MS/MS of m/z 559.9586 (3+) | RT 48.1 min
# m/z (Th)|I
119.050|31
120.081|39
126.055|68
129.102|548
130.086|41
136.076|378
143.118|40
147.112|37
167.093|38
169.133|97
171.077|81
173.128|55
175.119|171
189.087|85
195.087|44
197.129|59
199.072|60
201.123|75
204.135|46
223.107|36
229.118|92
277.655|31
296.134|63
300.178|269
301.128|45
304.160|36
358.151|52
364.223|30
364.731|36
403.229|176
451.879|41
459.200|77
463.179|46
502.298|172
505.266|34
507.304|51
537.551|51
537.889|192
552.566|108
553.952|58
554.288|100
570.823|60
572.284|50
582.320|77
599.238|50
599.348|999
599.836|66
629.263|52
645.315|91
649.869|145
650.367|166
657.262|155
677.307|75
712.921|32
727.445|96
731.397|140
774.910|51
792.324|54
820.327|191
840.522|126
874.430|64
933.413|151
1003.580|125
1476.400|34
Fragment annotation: {"y1 +R": 175.12, "y2 +E": 304.16, "y3 +V": 403.23, "y4 +V": 502.30, "y5 +P": 599.35, "y5^2": 300.18, "y6 +K": 727.45, "y6^2": 364.22, "y7 +L": 840.52, "y8 +Y": 1003.58, "y9^2 +H": 570.82, "y11^2 +TG": 649.87, "y12^2 +Y": 731.40, "y13^2 +S": 774.91, "y5-NH3": 582.32, "b2-H2O": 199.07, "b4-H2O": 463.18, "b6-H2O": 657.26, "b7-H2O": 820.33, "b8-H2O": 933.41, "a2": 189.09, "parent-H2O^3": 553.95, "parent-NH3^3": 554.29, "int. GH-CO": 167.09, "int. PV-CO": 169.13, "int. GH": 195.09, "int. PV": 197.13, "int. VE-CO": 201.12, "int. VE": 229.12, "int. TGH": 296.13, "int. HY": 301.13, "int. GHY": 358.15, "int. YTGH": 459.20, "Imm-Y": 136.08, "y11^2 isotope": 650.37}
Peptide: ESYTGHYLKPVVER
Confidence: very strong, 99%
Modified residues: none; Monoisotopic mass: 1676.8522 Da; Matched intensity: 69%; Cleavages seen: 12 of 13; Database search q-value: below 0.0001; Protein: UvrABC system protein A (uvrA, A0ABM5M1K5); Location: 927-940

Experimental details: Organism of origin: Bacillus atrophaeus ATCC 9372. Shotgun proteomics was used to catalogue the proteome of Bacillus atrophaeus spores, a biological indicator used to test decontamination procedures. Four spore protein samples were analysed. Sample details: strain: ATCC 9372; material: spores; extract: SDS-PAGE single band, trypsin digest. Proteolytic enzyme: trypsin. The mass spectrometer was Q Exactive HF.